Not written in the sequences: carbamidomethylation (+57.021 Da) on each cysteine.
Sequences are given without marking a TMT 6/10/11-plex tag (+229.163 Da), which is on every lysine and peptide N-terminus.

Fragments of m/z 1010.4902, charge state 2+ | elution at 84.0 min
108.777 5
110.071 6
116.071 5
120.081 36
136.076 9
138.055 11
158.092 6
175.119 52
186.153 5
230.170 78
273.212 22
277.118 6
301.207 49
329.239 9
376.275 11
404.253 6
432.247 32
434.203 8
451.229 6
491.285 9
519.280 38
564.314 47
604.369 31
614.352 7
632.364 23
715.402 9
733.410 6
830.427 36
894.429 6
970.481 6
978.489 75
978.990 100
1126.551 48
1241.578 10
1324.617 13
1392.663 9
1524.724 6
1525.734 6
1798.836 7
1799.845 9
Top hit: AMSIM[Oxidation]N[Deamidated]SFVNDIFER, probability 70%; else AMSIM[Oxidation]N[Deamidated]SFVNDLFER, probability 25%
Measured neutral mass: 2018.966 Da
Fragment assignments for the first candidate: {"175.119": "y1+", "451.229": "y3+", "564.314": "y4+", "1126.551": "y9+", "1241.578": "y10+", "301.207": "b1+", "432.247": "b2+", "519.280": "b3+", "632.364": "b4+", "894.429": "b6+", "158.092": "y1-NH3+", "434.203": "y3-NH3+", "1524.724": "y13-CH4SO+", "614.352": "b4-H2O+", "715.402": "b5-CH4SO+", "830.427": "b6-CH4SO+", "1324.617": "b10-NH3+", "1392.663": "b11-CH4SO+", "273.212": "a1+", "404.253": "a2+", "491.285": "a3+", "604.369": "a4+", "978.489": "precursor-CH4SO++", "277.118": "internal-FE", "120.081": "immonium F", "230.170": "intact tag", "978.990": "precursor-CH4SO++ M+1", "1525.734": "y13-CH4SO+ M+1"}

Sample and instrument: Species of origin: Oreochromis niloticus niloticus. The sample: fraction: 10. Proteolytic enzyme: trypsin. Tandem mass spectra were obtained on Q Exactive by means of HCD fragmentation.